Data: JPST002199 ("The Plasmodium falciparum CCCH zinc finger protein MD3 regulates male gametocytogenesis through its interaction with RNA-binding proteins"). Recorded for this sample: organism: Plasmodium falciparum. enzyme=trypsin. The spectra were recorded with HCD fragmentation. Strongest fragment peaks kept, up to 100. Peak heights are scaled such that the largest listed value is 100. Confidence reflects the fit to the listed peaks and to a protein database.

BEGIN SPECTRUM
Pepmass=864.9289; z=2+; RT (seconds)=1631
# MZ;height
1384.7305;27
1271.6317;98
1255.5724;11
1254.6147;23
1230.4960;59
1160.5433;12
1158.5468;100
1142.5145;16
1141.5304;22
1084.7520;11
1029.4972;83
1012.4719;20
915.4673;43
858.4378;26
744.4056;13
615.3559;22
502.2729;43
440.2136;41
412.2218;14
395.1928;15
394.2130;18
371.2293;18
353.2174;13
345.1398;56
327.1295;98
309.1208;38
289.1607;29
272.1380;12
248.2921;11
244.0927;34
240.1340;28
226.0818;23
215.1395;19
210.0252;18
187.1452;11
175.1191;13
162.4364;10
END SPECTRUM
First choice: ENTILENGNEINVNR (very strong, 99%)
PTMs: none | Formula: C70H117N23O28 | Intensity explained: 74% | Bonds covered: 12 of 14 | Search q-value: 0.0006
Matched peaks:
  1158.55 y10+
  1271.63 y11+
  327.13 b3-H2O+
  1029.50 y9+
  345.14 b3+
  915.47 y8+
  502.27 y4+
  440.21 b4-H2O+
  244.09 b2+
  289.16 y2+
  1384.73 y12+
  858.44 y7+
  1254.61 y11-NH3+
  226.08 b2-H2O+
  615.36 y5+
  1141.53 y10-NH3+
  1012.47 y9-NH3+
  215.14 internal TI
  744.41 y6+
  175.12 y1+
  272.14 y2-NH3+
  187.15 internal TI-CO